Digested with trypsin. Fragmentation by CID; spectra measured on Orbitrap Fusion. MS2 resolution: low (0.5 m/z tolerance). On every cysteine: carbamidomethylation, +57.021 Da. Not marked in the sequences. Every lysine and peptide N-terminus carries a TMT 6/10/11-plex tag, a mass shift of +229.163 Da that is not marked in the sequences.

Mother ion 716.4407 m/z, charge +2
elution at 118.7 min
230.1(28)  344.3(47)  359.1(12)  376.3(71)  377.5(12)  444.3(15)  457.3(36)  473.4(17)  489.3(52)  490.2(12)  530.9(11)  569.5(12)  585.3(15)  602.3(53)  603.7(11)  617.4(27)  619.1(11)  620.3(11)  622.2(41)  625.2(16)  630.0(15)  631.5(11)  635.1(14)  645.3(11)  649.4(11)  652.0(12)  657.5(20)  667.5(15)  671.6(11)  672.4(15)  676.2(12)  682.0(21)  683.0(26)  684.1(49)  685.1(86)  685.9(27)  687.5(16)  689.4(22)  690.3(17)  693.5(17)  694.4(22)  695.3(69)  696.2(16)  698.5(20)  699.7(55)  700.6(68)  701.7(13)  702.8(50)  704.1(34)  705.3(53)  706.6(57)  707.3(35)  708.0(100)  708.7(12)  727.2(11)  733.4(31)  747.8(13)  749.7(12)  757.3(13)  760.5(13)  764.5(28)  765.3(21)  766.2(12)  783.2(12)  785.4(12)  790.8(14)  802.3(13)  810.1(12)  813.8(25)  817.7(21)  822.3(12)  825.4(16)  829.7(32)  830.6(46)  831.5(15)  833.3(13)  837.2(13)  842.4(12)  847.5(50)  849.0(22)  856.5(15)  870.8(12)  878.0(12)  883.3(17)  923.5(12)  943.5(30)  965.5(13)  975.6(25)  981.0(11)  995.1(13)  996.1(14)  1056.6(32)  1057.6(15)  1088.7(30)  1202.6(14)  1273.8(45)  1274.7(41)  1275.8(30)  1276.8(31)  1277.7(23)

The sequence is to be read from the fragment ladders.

For the precursor at m/z 716.4407 in charge state 2+, the neutral mass is 1430.867 Da.

y ions, from the C-terminus, starting at water plus a proton (19.018):
y1 376.3: +357.3 = K(+229.16)
y2 489.3: +113.0 = L/I
y3 602.3: +113.0 = L/I
y4 733.4: +131.1 = M
y5 847.5: +114.1 = N
y6 975.6: +128.1 = Q
y7 1088.7: +113.1 = L/I
Final y -> MH+: 343.2 = N with the terminal +229.16

b ions read from the N-terminal end; the starting point is a proton (1.007):
b1 344.3: +343.3 = N with the terminal +229.16
b2 457.3: +113.0 = L/I
b3 585.3: +128.0 = Q
b5 830.6: +245.3 = a gap that could be M + N
b6 943.5: +112.9 = L/I
b7 1056.6: +113.1 = L/I
Difference between MH+ less water and the last b ion: 357.3 = K(+229.16)

It matches NIQNMILK, which is 1430.869 Da by calculation. The steps do not tell L from I, so the letters chosen there are not shown by the ladders.

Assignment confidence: almost certain, 99%
Annotated peaks: {"344.3": "b1", "376.3": "y1", "457.3": "b2", "489.3": "y2", "490.2": "y2 isotope", "585.3": "b3", "602.3": "y3", "707.3": "precursor-H2O++", "733.4": "y4", "830.6": "b5", "831.5": "b5 isotope", "847.5": "y5", "943.5": "b6", "975.6": "y6", "1056.6": "b7", "1057.6": "b7 isotope", "1088.7": "y7"}